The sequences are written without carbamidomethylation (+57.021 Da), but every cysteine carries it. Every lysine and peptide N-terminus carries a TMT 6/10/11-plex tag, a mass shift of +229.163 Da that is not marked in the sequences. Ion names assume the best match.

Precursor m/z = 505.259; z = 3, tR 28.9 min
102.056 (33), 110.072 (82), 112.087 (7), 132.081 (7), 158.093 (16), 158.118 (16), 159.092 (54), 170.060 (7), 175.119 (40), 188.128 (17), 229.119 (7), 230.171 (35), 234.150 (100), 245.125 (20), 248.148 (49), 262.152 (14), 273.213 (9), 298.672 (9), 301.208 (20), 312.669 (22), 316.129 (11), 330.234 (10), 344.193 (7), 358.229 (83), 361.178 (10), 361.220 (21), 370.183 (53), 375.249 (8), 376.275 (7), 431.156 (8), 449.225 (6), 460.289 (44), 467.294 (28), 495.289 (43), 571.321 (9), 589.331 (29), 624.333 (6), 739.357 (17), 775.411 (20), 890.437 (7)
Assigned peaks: y1 175.119; y2 262.152; y3 361.220; y4 460.289; y5 589.331; y6 775.411; y7 890.437; b1 301.208; b2 358.229; b3 495.289; b3++ 248.148; b4 624.333; b4++ 312.669; b5 739.357; b5++ 370.183; y1-NH3 158.093; y2-NH3 245.125; y3-NH3 344.193; y5-H2O 571.321; b5-H2O++ 361.178; a1 273.213; a2 330.234; a3 467.294; EV internal 229.119; WE internal 316.129; EDW internal 431.156; imm(E) 102.056; imm(H) 110.072; imm(R-NH3) 112.087; imm(W) 159.092; cleaved tag 230.171
Likeliest peptide: AGHEDWEVVSR, 0.99
Share of listed intensity explained: 82%
Bond coverage: 10 of 10
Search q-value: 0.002
Protein match: Starch-binding domain-containing protein 1 (Stbd1, Q8C7E7)
Location: 183-193
Species: Mus musculus
Cleavage: one end was not made by the enzyme

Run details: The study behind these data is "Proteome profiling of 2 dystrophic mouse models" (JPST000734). The origin of the sample is Mus musculus. Recorded for this sample: strain: C57BL/6 background; material: tibialis anterior muscle; health: mixed: healthy and Duchenne muscular dystrophy models; time: 16 weeks of age; multiplexed genotypes: wild type, mdx, mdx52 (3 mice each); fraction: IEF fraction 57. The peptides result from digestion with trypsin. Recorded with HCD fragmentation (instrument: Q Exactive).